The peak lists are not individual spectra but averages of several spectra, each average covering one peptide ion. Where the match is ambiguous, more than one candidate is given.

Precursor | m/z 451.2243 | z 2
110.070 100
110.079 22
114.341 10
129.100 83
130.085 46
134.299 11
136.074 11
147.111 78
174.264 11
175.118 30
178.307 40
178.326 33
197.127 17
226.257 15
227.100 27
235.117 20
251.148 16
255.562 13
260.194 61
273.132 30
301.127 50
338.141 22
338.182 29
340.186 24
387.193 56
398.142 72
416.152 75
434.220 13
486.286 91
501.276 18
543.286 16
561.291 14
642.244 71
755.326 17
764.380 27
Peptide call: HYDPELK
Estimated probability: 99%
Alternatives: none
Modifications: none
Molecular formula: C41H60N10O13
Calculated mass: 900.4341 Da
Cleavages seen: 5 of 6
Protein: Quinoprotein glucose dehydrogenase (gcd, P15877)
Residues: 249-255
Species: Escherichia coli
Stretches of unproven order: P4-E5
Peak identities: 147.111 [y_1] | 260.194 [y_2] | 486.286 [y_4] | 764.380 [y_6] | 301.127 [b_2] | 416.152 [b_3] | 642.244 [b_5] | 755.326 [b_6] | 129.100 [y_1-H2O] | 130.085 [y_1-NH3] | 398.142 [b_3-H2O] | 273.132 [a_2] | 227.100 [internal PE] | 340.186 [internal PEL] | 110.070 [Imm-H] | 136.074 [Imm-Y]

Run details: Material from Escherichia coli was analysed. Precursor fragmentation: HCD.